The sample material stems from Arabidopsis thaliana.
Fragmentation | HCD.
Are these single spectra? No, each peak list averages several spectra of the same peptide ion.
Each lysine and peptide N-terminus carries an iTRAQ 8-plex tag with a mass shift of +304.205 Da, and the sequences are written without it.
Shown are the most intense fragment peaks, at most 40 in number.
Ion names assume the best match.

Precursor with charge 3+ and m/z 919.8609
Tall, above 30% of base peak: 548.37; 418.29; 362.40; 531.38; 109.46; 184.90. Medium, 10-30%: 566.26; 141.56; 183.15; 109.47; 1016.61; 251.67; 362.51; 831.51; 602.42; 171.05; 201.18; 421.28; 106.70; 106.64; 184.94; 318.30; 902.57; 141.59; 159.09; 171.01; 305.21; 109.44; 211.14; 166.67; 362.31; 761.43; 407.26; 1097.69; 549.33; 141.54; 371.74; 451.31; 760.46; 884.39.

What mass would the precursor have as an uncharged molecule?
(m/z − 1.00728) × 3 = 2756.561 Da.

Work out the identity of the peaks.
451.31 (y1 +K); 548.37 (y2 +P); 1097.69 (y7); 549.33 (y7^2); 418.29 (b1 +I); 531.38 (b2 +I); 602.42 (b3 +A); 760.46 (b5 +GT); 831.51 (b6 +A); 902.57 (b7 +A); 1016.61 (b8 +N); 421.28 (int(PPIL)); 305.21 (intact tag)

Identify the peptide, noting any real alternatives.
IIAGTAANMGIDIDPPILEPK
P(correct): 99%

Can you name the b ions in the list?
b1, b2, b3, b5, b6, b7 and b8.